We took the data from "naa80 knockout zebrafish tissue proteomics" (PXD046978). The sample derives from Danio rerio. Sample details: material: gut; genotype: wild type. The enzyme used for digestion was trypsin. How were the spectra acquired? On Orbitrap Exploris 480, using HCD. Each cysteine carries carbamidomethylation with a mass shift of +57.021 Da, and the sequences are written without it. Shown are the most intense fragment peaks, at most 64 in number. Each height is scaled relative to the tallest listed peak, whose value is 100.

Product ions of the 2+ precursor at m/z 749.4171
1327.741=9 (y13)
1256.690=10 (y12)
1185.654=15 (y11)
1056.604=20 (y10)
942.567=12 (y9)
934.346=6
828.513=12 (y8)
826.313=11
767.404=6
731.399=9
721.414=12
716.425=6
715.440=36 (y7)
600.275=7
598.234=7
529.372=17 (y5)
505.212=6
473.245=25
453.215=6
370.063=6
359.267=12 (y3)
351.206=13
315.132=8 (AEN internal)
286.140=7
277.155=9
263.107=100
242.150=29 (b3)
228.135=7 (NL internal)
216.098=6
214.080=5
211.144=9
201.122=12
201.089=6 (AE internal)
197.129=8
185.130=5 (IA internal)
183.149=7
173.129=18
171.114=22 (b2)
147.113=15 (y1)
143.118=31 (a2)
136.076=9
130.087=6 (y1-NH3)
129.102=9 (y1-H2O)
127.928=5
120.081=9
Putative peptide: GIAAENNLGEGILVK, 99%
PTMs: none; Chemical formula: C65H112N18O22; Calculated monoisotopic mass: 1496.8199 Da; Precursor mass error: -0.1 ppm; Intensity explained: 47%; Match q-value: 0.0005; Protein match: Eukaryotic translation initiation factor 3 subunit C (eif3c, Q6PFQ2); Residues: 359-373; Species: Danio rerio; Peptide ends: one end was not made by the enzyme; Residues the ladder does not order: G1-I2, G9-E10, G11-I12, L13-V14